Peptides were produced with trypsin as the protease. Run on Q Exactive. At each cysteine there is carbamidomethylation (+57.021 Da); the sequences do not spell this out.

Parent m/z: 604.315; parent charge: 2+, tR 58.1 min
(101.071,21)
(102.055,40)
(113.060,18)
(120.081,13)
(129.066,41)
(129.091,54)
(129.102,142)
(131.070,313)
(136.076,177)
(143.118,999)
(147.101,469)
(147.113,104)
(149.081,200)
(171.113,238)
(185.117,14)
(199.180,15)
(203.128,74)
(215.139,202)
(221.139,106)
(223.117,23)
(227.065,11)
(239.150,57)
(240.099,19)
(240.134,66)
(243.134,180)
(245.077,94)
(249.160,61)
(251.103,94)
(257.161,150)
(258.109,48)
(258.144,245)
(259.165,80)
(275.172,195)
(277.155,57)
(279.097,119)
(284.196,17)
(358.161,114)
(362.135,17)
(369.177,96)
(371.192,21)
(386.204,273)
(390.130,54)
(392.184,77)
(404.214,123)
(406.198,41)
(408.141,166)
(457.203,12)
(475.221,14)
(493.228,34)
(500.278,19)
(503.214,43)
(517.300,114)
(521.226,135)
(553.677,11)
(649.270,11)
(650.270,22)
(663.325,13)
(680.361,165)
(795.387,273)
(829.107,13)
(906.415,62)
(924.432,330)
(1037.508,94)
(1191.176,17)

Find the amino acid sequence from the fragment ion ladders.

Precursor m/z 604.315 at 2+ works out to 1206.615 Da neutral mass.

Series: y; read from: C-terminus; start: water plus a proton (19.018):
y1 147.113: +128.095 = K
y2 275.172: +128.059 = Q
y3 404.214: +129.042 = E
y4 517.300: +113.086 = L/I
y5 680.361: +163.061 = Y
y6 795.387: +115.026 = D
y7 924.432: +129.045 = E
y8 1037.508: +113.076 = L/I
Gap between the last y ion and the whole peptide (MH+): 170.11 = maybe A + V, or G + L/I; order not shown

b series, reading in from the N-terminus, initial value a proton (1.007):
b2 171.113: +170.106 = maybe A + V, or G + L/I; order not shown
b3 284.196: +113.083 = L/I

Together the steps give [170.106 Da]LEDYLEQK, with each open stretch written as its mass. L stands for leucine or isoleucine, which have the same mass.

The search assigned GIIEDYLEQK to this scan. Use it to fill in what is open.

GI accounts for the 170.106 gap (calc. 170.106).
Whole peptide: calculated 1206.613 Da, measured 1206.615.

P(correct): 0.99
Fragment matches:
a2 143.118
y7 924.432
y6 795.387
y3-H2O 386.204
y2-NH3 258.144
b2 171.113
internal-IE-CO 215.139
y2 275.172
internal-IE 243.134
immonium Y 136.076
internal-EDY 408.141
y5 680.361
y2-H2O 257.161
y1-H2O 129.102
internal-IEDY 521.226
y3 404.214
internal-DY 279.097
internal-IED 358.161
y4 517.300
y1 147.113
y8 1037.508
internal-ED 245.077
internal-DY-CO 251.103
internal-DYL 392.184
y7-H2O 906.415
internal-YL-CO 249.160
internal-YL 277.155
internal-EDY-H2O 390.130
internal-EQ 258.109
internal-YLE 406.198
immonium E 102.055
immonium Q 101.071
internal-LEQ 371.192
internal-EQ-H2O 240.099
b3 284.196
internal-ED-H2O 227.065